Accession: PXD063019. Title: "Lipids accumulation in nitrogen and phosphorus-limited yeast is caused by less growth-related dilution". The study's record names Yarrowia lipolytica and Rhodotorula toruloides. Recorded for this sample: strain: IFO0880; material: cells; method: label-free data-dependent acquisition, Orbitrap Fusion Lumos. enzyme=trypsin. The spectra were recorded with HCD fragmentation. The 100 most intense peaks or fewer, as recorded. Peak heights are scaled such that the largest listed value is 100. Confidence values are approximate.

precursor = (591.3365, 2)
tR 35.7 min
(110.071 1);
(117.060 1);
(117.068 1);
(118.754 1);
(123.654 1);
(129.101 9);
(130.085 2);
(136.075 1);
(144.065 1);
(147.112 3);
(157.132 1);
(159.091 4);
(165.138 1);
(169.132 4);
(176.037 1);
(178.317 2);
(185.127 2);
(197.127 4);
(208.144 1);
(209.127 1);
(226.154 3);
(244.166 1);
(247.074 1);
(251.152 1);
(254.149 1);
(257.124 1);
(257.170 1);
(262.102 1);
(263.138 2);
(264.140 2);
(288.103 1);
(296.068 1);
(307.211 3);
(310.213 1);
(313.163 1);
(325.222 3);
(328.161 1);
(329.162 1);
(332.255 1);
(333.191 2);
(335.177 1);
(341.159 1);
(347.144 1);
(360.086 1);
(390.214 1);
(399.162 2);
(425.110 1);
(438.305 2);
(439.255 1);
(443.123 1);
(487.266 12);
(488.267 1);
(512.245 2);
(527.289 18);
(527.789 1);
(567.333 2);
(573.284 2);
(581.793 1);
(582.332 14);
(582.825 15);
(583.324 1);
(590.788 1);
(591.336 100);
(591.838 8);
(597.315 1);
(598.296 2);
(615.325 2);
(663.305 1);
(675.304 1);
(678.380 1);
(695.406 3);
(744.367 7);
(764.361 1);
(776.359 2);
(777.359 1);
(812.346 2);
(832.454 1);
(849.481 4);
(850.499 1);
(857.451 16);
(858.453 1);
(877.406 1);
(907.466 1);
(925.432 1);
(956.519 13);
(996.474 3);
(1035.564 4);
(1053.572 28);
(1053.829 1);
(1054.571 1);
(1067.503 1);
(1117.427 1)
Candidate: KPVIEQPGWK
Probability: 0.99
PTMs: none; Error: -1.7 ppm; Cleavages seen: 9 of 9; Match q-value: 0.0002; Stretches of unproven order: none
Fragment assignments: 147.112 = y1 +K; 333.191 = y2 +W; 390.214 = y3 +G; 487.266 = y4 +P; 615.325 = y5 +Q; 744.367 = y6 +E; 857.451 = y7 +I; 956.519 = y8 +V; 1053.572 = y9 +P; 527.289 = y9(2+); 226.154 = b2 +KP; 325.222 = b3 +V; 438.305 = b4 +I; 695.406 = b6 +EQ; 849.481 = b8 +PG; 1035.564 = b9 +W; 129.101 = y1-18; 130.085 = y1-17; 598.296 = y5-17; 208.144 = b2-18; 209.127 = b2-17; 307.211 = b3-18; 678.380 = b6-17; 832.454 = b8-17; 582.332 = parent-18(2+); 582.825 = parent-17(2+); 591.336 = parent(2+); 169.132 = int(PV-28); 197.127 = int(PV); 310.213 = int(PVI); 341.159 = int(PGW); 439.255 = int(PVIE); 159.091 = immonium W; 488.267 = y4+i; 527.789 = y9(2+)+i; 583.324 = parent-17(2+)+i; 591.838 = parent(2+)+i; 858.453 = y7+i; 1054.571 = y9+i